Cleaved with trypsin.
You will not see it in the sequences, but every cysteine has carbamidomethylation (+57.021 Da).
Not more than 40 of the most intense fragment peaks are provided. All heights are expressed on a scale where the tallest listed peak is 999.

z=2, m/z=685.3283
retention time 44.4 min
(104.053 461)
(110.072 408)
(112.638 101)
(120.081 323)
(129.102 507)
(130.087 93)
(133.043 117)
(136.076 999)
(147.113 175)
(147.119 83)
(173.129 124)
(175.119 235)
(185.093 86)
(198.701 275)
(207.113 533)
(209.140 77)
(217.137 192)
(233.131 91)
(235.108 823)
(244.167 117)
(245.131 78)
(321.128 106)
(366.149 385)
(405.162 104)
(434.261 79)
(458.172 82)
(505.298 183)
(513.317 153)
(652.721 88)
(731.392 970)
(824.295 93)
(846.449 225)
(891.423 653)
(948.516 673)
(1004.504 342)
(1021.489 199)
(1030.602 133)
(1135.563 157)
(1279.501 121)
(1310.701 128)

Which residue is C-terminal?
K (lysine).

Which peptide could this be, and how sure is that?
#1 YAMLCPEASSIK (prob. 0.99)

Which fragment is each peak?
[(147.113, "y1"), (434.261, "y4"), (505.298, "y5"), (731.392, "y7"), (891.423, "y8"), (1004.504, "y9"), (235.108, "b2"), (366.149, "b3"), (129.102, "y1-H2O"), (130.087, "y1-NH3"), (207.113, "a2"), (217.137, "internal ML-CO"), (245.131, "internal ML"), (405.162, "internal MLC"), (458.172, "internal CPEA"), (104.053, "imm. M"), (133.043, "imm. C(cam)"), (136.076, "imm. Y")]

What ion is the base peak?
mz=136.076; ion=imm. Y; description=the immonium ion of tyrosine

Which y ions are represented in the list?
y1, y4, y5, y7, y8 and y9.

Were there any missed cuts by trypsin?
None present.

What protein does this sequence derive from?
DUF4206 domain-containing protein (G4VNP8), residues 357 to 368.